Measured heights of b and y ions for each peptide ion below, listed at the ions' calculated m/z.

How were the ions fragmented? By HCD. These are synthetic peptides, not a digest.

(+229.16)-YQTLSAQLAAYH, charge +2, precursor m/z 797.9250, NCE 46
156.077, Intensität 100 (y1)
319.140, Intensität 9 (y2)
390.177, Intensität 1 (y3)
393.234, Intensität 16 (b1)
521.292, Intensität 19 (b2)
622.340, Intensität 19 (b3)
735.424, Intensität 11 (b4)
822.456, Intensität 11 (b5)
893.493, Intensität 5 (b6)
1021.552, Intensität 6 (b7)

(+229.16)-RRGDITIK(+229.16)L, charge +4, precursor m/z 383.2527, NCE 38
132.102, Intensität 14 (y1)
193.639, Intensität 2 (b1^2)
238.812, Intensität 100 (b4^3)
271.690, Intensität 29 (b2^2)
276.506, Intensität 5 (b5^3)
300.201, Intensität 3 (b3^2)
310.189, Intensität 6 (b6^3)
357.714, Intensität 71 (b4^2)
386.271, Intensität 8 (b1)
414.256, Intensität 10 (b5^2)
464.780, Intensität 11 (b6^2)
466.970, Intensität 5 (b8^3)
489.360, Intensität 56 (y2)
521.322, Intensität 4 (b7^2)
602.444, Intensität 3 (y3)
816.576, Intensität 1 (y5)
1041.637, Intensität 2 (b7)

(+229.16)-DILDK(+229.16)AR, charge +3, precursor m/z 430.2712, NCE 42
175.119, Intensität 89 (y1)
246.156, Intensität 10 (y2)
302.211, Intensität 71 (y3^2)
345.197, Intensität 100 (b1)
359.724, Intensität 7 (y4^2)
416.266, Intensität 8 (y5^2)
458.281, Intensität 51 (b2)
472.808, Intensität 26 (y6^2)
522.329, Intensität 13 (b5^2)
571.365, Intensität 15 (b3)
603.414, Intensität 2 (y3)
686.392, Intensität 32 (b4)
718.441, Intensität 2 (y4)
831.525, Intensität 3 (y5)

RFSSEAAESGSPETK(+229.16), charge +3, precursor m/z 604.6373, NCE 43
196.108, Intensität 5 (b3^2)
339.664, Intensität 6 (b6^2)
352.213, Intensität 31 (y4^2)
376.276, Intensität 97 (y1)
391.209, Intensität 2 (b3)
477.323, Intensität 100 (y2)
478.241, Intensität 5 (b4)
606.366, Intensität 61 (y3)
607.283, Intensität 40 (b5)
678.321, Intensität 54 (b6)
703.419, Intensität 69 (y4)
749.358, Intensität 41 (b7)
790.451, Intensität 5 (y5)
847.472, Intensität 4 (y6)
878.400, Intensität 24 (b8)
965.432, Intensität 4 (b9)
1022.454, Intensität 10 (b10)